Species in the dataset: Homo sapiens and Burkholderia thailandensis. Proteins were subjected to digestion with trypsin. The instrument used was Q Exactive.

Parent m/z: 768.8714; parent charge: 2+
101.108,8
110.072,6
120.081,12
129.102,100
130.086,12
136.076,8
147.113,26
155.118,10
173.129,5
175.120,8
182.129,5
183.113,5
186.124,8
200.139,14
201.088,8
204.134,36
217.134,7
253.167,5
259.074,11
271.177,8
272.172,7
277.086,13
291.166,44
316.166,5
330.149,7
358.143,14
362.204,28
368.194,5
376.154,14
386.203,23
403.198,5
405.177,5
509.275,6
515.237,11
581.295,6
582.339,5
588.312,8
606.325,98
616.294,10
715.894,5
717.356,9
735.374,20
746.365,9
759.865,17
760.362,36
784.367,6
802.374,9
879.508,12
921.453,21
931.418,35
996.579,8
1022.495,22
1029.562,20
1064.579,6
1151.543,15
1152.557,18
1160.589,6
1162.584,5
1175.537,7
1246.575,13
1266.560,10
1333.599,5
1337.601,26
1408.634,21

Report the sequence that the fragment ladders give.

The 2+ precursor at m/z 768.8714 corresponds to a neutral mass of 1535.728 Da.

y ladder (C-terminus first), start = water + proton (19.018):
y1 147.113: +128.095 = K
y2 204.134: +57.021 = G
y3 291.166: +87.032 = S
y4 362.204: +71.038 = A
y5 509.275: +147.071 = F
y6 606.325: +97.050 = P
y7 735.374: +129.049 = E
y8 921.453: +186.079 = W
y9 1022.495: +101.042 = T
y10 1151.543: +129.048 = E
y11 1266.560: +115.017 = D
y12 1337.601: +71.041 = A
y13 1408.634: +71.033 = A
Last y ion to whole peptide (MH+): 128.10 = K

Starting from a proton (1.007), the b series reads from the N-terminus:
b2 200.139: +199.132 = tentatively A + K, order unknown
b3 271.177: +71.038 = A
b4 386.203: +115.026 = D
b6 616.294: +230.091 = tentatively E + T, or M + V, order unknown
b7 802.374: +186.080 = W
b8 931.418: +129.044 = E
b10 1175.537: +244.119 = tentatively F + P, or L/I + M, order unknown
b11 1246.575: +71.038 = A
b12 1333.599: +87.024 = S
Gap between the last b ion and the whole peptide (MH+, less water): 185.13 = tentatively G + K, order unknown

Match = KAADETWEPFASGK, mass (calc.) = 1535.726 Da.

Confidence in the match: 99%
Identified fragments: 101.108: a1; 120.081: imm(F); 129.102: y1-H2O; 130.086: y1-NH3; 147.113: y1; 182.129: b2-H2O; 183.113: b2-NH3; 186.124: y2-H2O; 200.139: b2; 204.134: y2; 253.167: b3-H2O; 271.177: b3; 291.166: y3; 316.166: internal PFA; 362.204: y4; 386.203: b4; 403.198: internal PFAS; 509.275: y5; 588.312: y6-H2O; 606.325: y6; 616.294: b6; 717.356: y7-H2O; 735.374: y7; 759.865: p-H2O^2; 760.362: p-NH3^2; 784.367: b7-H2O; 802.374: b7; 921.453: y8; 931.418: b8; 1022.495: y9; 1151.543: y10; 1175.537: b10; 1246.575: b11; 1266.560: y11; 1333.599: b12; 1337.601: y12; 1408.634: y13